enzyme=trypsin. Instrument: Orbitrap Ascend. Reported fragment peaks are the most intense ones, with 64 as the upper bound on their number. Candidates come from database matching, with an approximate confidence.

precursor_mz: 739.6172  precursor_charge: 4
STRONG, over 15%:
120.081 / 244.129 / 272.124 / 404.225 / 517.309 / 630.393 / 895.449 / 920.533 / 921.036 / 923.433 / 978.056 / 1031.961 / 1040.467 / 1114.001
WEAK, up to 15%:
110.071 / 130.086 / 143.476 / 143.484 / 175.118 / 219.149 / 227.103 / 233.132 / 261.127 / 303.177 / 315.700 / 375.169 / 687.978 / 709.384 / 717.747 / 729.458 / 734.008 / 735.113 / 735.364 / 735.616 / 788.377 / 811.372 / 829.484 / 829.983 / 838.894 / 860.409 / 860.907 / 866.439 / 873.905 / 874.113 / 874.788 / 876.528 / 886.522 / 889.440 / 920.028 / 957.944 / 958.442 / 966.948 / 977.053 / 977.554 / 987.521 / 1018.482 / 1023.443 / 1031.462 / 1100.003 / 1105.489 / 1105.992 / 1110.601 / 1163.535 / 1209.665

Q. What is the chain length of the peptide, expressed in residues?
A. Number of residues: 26.

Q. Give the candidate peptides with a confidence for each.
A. (+28.03)-NESGEDHSVDVELVHAVSM(+15.99)FVILTQR, 90%

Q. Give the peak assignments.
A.
y(1) +R: 175.118
y(2) +Q: 303.177
y(3) +T: 404.225
y(4) +L: 517.309
y(5) +I: 630.393
y(5)^2+: 315.700
y(6) +V: 729.458
y(7) +F: 876.528
y(9) +SM(+15.99): 1110.601
y(10) +V: 1209.665
y(12)^2+ +HA: 709.384
y(23)^3+: 866.439
y(24)^3+ +S: 895.449
b(2) +(+28.03)-NE: 272.124
b(16)^2+: 873.905
b(17)^2+ +V: 923.433
b(18)^2+ +S: 966.948
b(19)^2+ +M(+15.99): 1040.467
b(20)^2+ +F: 1114.001
b(21)^2+ +V: 1163.535
b(18)-18^2+: 957.944
b(18)-17^2+: 958.442
b(19)-18^2+: 1031.462
b(19)-17^2+: 1031.961
b(20)-17^2+: 1105.489
a(2): 244.129
p-18^4+: 735.113
p-17^4+: 735.364
Imm-H: 110.071
Imm-F: 120.081
p-17^4+ 13C: 735.616
b(20)-17^2+ 13C: 1105.992

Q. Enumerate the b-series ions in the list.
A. b2, b16, b17, b18, b19, b20 and b21.

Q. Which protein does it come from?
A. Condensin complex subunit 1 (dpy-28, Q9U2M1), residues 135 to 160.

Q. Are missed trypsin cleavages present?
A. No.

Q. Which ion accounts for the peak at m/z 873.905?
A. The peak at m/z 873.905 is assigned to b(16)^2+, which represents the first 16 residues (NESGEDHSVDVELVHA), charge 2+.